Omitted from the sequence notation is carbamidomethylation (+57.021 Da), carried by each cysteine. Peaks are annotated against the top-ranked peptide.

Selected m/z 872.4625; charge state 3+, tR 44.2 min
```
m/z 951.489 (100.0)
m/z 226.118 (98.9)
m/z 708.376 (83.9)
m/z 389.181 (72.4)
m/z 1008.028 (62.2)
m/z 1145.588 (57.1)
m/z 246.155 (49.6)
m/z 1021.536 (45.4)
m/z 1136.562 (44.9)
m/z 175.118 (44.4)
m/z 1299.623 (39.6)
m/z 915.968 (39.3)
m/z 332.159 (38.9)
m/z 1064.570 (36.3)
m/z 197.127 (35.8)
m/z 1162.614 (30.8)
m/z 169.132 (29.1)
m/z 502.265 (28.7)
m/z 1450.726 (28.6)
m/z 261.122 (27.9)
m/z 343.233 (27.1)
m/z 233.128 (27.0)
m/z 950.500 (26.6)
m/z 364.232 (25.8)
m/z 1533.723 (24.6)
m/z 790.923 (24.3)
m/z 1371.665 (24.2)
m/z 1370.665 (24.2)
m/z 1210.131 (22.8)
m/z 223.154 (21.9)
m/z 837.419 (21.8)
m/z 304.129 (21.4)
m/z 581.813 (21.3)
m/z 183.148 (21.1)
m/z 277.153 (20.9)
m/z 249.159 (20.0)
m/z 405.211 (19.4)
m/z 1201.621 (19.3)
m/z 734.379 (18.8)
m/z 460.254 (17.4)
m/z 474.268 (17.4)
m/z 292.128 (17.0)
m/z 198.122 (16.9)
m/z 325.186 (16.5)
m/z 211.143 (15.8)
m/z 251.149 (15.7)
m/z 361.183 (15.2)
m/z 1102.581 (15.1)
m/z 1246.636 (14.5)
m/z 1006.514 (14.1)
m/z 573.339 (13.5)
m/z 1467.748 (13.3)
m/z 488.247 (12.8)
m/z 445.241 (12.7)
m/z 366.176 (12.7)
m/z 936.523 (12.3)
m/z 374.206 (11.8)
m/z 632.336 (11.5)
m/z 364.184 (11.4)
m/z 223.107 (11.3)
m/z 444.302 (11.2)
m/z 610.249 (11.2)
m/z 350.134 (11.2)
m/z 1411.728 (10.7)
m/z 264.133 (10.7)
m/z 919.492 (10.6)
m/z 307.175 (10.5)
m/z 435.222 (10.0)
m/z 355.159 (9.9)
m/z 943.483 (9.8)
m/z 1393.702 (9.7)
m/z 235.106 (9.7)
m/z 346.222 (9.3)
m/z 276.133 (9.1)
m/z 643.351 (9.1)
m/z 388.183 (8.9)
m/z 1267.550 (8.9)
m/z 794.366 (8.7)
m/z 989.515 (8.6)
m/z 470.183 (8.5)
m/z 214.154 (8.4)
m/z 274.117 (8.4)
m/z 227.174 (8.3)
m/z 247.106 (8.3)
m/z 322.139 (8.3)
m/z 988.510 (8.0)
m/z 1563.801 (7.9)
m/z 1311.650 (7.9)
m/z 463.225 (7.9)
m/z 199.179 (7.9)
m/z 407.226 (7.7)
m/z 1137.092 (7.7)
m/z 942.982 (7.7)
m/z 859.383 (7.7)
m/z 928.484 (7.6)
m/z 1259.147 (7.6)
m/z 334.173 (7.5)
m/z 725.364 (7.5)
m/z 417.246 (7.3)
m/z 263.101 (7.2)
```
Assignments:
y1 +R	175.118
y3 +IR	444.302
y4 +E	573.339
y7 +YLS	936.523
y9 +PE	1162.614
y9^2	581.813
y10^2 +T	632.336
y12 +GF	1467.748
y12^2	734.379
y13^2 +L	790.923
y15^2 +SY	915.968
y16^2 +A	951.489
y17^2 +I	1008.028
y18^2 +L	1064.570
y20^2 +QY	1210.131
b2 +VP	197.127
b3 +Q	325.186
b4 +Y	488.247
y5-NH3	643.351
y7-NH3	919.492
y7-NH3^2	460.254
y9-NH3	1145.588
y10-NH3	1246.636
y11-NH3	1393.702
y12-NH3	1450.726
y13-NH3	1563.801
y16-NH3^2	942.982
y19-H2O^2	1137.092
y20-NH3^2	1201.621
b3-H2O	307.175
a2	169.132
ASY-H2O internal	304.129
ASY internal	322.139
YLG internal	334.173
SYL internal	364.184
PQY internal	389.181
QYL internal	405.211
IASY internal	435.222
PQYL internal	502.265
y16-NH3^2 iso1	943.483
Interpretation: VPQYLIASYLGFTPEYLSEIRR
Conf.: 99%
Calculated monoisotopic mass: 2614.3795 Da
Order taken from the database: V1-P2, S8-Y9, G11-F12, P14-E15, Y16-S18, I20-R21

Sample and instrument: The sample was prepared from Flavobacterium johnsoniae UW101. Sample details: strain: UW101; material: soluble fraction; extract: SDS-PAGE gel bands, trypsin digest. Digestion enzyme: trypsin. Acquisition instrument: Orbitrap Fusion Lumos.